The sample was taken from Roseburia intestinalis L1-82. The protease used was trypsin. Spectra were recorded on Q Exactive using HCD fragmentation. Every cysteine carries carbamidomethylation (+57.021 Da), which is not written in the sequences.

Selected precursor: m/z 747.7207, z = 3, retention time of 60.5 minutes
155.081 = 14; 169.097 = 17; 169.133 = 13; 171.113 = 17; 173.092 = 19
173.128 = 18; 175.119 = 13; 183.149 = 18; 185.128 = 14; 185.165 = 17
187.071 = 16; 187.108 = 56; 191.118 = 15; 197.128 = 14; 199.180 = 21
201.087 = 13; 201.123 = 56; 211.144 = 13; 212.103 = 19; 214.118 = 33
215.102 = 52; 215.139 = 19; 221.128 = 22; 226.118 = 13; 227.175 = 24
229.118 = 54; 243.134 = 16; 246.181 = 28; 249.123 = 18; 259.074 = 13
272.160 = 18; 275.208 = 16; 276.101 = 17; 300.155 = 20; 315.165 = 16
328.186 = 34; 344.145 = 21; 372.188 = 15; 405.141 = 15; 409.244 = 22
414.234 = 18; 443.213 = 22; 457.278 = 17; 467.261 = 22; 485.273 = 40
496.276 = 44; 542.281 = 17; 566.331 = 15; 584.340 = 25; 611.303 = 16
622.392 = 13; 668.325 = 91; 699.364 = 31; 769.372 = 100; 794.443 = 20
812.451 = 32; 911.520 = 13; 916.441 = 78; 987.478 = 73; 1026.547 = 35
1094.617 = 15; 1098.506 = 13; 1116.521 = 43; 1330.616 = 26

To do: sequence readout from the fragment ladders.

Precursor m/z 747.7207, charge 3+, neutral mass 2240.140 Da.

Start at 19.018 (water plus a proton) and follow the y series from the C-terminus:
y2 246.181: +227.163 = a mass that would fit K + V
y3 409.244: +163.063 = Y
y4 496.276: +87.032 = S
y5 611.303: +115.027 = D
y6 668.325: +57.022 = G
y7 769.372: +101.047 = T
y8 916.441: +147.069 = F
y9 987.478: +71.037 = A
y10 1116.521: +129.043 = E
y12 1330.616: +214.095 = a mass that would fit D + V
From the last y ion to the whole peptide (MH+): 910.53 = an open gap

The b series is read from the N-terminus and starts from a proton (1.007):
b 214.118: +213.111 = a mass that would fit G + R, or N + V
b 315.165: +101.047 = T
b 372.188: +57.023 = G
b 485.273: +113.085 = L/I
b 584.340: +99.067 = V
b 699.364: +115.024 = D
b 812.451: +113.087 = L/I
b 911.520: +99.069 = V
b 1026.547: +115.027 = D

The complement of y 1116.521 lies 99.09 from b 1026.547: V

From these steps alone: {213.111}TGLVDLVDVEAFTGDSY{227.163}. Read L as L or I.

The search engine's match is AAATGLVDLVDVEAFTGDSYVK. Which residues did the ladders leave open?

The gap of 213.111 is AAA, calculated 213.111.
The gap of 227.163 is VK, calculated 227.163.
Total: 2240.121 Da calculated, 2240.140 Da from the precursor.

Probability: 0.99
Fragment annotation: 155.081 (internal-AT-H2O), 171.113 (internal-GL), 173.092 (internal-AT), 187.108 (internal-VD-CO), 201.087 (internal-EA), 201.123 (internal-DL-CO), 214.118 (b3+), 215.102 (internal-VD), 221.128 (internal-FT-CO), 229.118 (internal-DL), 246.181 (y2+), 249.123 (internal-FT), 272.160 (internal-TGL), 300.155 (internal-VEA), 315.165 (b4+), 328.186 (internal-LVD), 344.145 (internal-DVE), 372.188 (b5+), 409.244 (y3+), 443.213 (internal-DLVD), 457.278 (a6+), 467.261 (b6-H2O+), 485.273 (b6+), 496.276 (y4+), 566.331 (b7-H2O+), 584.340 (b7+), 611.303 (y5+), 668.325 (y6+), 699.364 (b8+), 769.372 (y7+), 794.443 (b9-H2O+), 812.451 (b9+), 911.520 (b10+), 916.441 (y8+), 987.478 (y9+), 1026.547 (b11+), 1098.506 (y10-H2O+), 1116.521 (y10+), 1330.616 (y12+)